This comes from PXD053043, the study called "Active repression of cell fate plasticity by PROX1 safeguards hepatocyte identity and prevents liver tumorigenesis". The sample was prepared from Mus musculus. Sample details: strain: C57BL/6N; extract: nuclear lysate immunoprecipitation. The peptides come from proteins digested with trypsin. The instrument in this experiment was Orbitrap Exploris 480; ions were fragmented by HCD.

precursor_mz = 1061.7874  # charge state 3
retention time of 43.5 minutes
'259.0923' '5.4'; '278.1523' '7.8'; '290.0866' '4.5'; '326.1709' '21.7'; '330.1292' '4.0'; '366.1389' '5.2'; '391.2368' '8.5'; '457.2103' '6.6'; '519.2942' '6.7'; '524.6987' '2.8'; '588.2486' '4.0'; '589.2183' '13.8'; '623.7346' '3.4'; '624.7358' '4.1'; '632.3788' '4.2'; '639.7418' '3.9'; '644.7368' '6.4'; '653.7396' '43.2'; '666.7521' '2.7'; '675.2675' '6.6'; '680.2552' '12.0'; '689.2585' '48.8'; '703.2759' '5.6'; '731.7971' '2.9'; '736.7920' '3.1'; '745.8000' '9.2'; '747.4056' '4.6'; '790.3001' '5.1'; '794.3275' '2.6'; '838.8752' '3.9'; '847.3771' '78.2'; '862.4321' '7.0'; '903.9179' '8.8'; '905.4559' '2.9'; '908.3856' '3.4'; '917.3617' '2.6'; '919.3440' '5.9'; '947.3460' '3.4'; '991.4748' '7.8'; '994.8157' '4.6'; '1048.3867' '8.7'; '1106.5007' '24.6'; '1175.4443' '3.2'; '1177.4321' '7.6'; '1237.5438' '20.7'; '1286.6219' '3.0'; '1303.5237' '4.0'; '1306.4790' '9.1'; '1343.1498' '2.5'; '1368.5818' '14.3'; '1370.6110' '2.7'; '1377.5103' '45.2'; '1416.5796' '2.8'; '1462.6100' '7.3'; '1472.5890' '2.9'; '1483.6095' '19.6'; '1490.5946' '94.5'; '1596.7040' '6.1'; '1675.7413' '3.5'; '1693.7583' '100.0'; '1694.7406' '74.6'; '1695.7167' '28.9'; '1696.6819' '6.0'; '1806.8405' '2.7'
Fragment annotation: y14 (1693.7583), b12 (1490.5946), y14^2+ (847.3771), b11^2+ (689.2585), b11 (1377.5103), b10^2+ (653.7396), y9 (1106.5007), int(PLD) (326.1709), y10 (1237.5438), y12 (1483.6095), y11 (1368.5818), b9^2+ (589.2183), b11-18^2+ (680.2552), b12^2+ (745.8000), b10 (1306.4790), y15^2+ (903.9179), b8 (1048.3867), y3 (391.2368), y8 (991.4748), y2 (278.1523), b9 (1177.4321), y7 (862.4321), y4 (519.2942), int(PLDM) (457.2103), b10-18^2+ (644.7368), y13 (1596.7040), b7 (919.3440), int(PLDMMD) (703.2759), int(EE) (259.0923), b6 (790.3001), y6 (747.4056), y5 (632.3788), int(PLDMM) (588.2486), int(EEA) (330.1292), y14-18 (1675.7413), b15^2+ (908.3856), b12-18^2+ (736.7920), b12-18 (1472.5890), b8^2+ (524.6987), y15 (1806.8405), b13^2+ (794.3275)
Ranked matches:
* MEREEDEEEEALPLDMMDEDDLQLMK [0.99]
Mods: none
Calculated mass: 3182.3287 Da
Error: +3.6 ppm
Explained intensity: 79%
Protein match: Nucleolar complex protein 3 homolog (Noc3l, Q8VI84)
Taxon: Mus musculus
Observed mass: 3182.340 Da